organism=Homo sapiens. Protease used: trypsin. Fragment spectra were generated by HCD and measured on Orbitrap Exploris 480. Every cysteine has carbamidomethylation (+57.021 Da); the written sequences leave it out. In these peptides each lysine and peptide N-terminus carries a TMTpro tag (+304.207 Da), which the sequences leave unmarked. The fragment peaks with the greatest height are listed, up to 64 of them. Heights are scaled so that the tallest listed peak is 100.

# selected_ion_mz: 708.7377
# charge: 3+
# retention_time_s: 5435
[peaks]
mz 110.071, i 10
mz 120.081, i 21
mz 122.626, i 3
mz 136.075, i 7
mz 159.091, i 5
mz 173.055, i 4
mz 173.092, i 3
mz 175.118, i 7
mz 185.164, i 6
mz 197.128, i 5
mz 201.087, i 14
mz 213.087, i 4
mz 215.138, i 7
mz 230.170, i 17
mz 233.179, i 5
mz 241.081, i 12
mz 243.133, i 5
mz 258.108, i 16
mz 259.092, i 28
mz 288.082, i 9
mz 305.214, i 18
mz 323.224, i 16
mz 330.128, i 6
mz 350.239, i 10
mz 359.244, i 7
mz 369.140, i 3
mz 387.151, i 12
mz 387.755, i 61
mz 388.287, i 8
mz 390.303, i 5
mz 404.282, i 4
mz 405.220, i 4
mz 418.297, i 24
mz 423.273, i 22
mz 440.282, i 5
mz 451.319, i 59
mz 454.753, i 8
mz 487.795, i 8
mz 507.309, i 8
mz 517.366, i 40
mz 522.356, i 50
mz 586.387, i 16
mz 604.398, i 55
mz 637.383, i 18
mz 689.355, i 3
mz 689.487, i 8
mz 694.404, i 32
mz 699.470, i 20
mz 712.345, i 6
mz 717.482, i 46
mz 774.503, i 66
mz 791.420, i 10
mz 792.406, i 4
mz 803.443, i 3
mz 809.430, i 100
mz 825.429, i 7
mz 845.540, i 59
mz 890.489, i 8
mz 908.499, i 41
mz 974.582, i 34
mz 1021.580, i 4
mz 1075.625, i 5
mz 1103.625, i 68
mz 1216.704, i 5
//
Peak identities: 173.055 int. DG; 173.092 int. AE-CO; 201.087 int. AE; 215.138 int. EI-CO; 241.081 int. EE-H2O; 243.133 int. EI; 258.108 int. GAE; 259.092 int. EE; 288.082 int. DGN[+0.9840]; 305.214 cleaved tag; 330.128 int. AEE; 387.151 int. GAEE; 390.303 a1; 405.220 y5++; 418.297 b1; 451.319 y1; 454.753 y6++; 517.366 b2; 522.356 y2; 586.387 b3-H2O; 604.398 b3; 637.383 y3; 689.487 a4; 694.404 y4; 699.470 b4-H2O; 717.482 b4; 774.503 b5; 791.420 y5-H2O; 792.406 y5-NH3; 809.430 y5; 845.540 b6; 890.489 y6-H2O; 908.499 y6; 974.582 b7; 1021.580 y7; 1075.625 a8; 1103.625 b8; 1216.704 b9
First choice: LVSIGAEEIVDGN[+0.9840]AK 99%
Mods: deamidation on N13 | Elemental formula: C81[13C]14H160N18[15N]4O31 | Theoretical neutral mass: 2123.1971 Da | Share of listed intensity explained: 78% | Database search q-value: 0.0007 | Taxon: Homo sapiens | Stretches of unproven order: none